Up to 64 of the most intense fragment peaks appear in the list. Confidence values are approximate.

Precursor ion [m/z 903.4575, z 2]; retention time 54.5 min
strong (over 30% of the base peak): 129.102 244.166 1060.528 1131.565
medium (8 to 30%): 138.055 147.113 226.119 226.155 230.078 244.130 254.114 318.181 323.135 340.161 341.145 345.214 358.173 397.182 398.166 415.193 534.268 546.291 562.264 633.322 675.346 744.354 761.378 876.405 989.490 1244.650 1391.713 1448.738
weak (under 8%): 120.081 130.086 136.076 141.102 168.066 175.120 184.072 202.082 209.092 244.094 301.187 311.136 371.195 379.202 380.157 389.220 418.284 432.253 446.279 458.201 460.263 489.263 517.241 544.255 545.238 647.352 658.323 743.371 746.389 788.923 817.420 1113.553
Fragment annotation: immonium F 120.081; y1-18 129.102; y1-17 130.086; y1 147.113; a2 202.082; y2-18 226.155; b2 230.078; int. DQ 244.094; int. DK 244.130; y2 244.166; int. GFI 318.181; b3-18 340.161; b3-17 341.145; y3 345.214; b3 358.173; int. AALD 371.195; int. GFIA 389.220; b4-18 397.182; b4-17 398.166; b4 415.193; int. KGFI 446.279; y5 489.263; a5 534.268; b5-18 544.255; b5-17 545.238; y6 546.291; b5 562.264; y7 633.322; a6 647.352; b6-17 658.323; b6 675.346; y8-18 743.371; y8-17 744.354; b7 746.389; y8 761.378; y16(2+) 788.923; b8 817.420; y9 876.405; y10 989.490; y11 1060.528; y12-18 1113.553; y12 1131.565; y13 1244.650; y14 1391.713; y15 1448.738
Peptide: NDKGFIAALDQSGGSTPK
Est. probability: 0.99
Formula: C77H124N22O28 | Calculated monoisotopic mass: 1804.8955 Da | Bond coverage: 15 of 17 | Protein match: Fructose-bisphosphate aldolase class 1 (fda, Q73QV3) | Species: Treponema denticola | Measured neutral mass: 1804.900 Da

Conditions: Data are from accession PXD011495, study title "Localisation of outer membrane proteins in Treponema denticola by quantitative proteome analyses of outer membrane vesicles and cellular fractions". organism=Treponema denticola ATCC 35405. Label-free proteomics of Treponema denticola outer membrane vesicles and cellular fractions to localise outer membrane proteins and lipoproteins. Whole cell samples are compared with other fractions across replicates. Protease: trypsin. Acquisition: HCD on Q Exactive.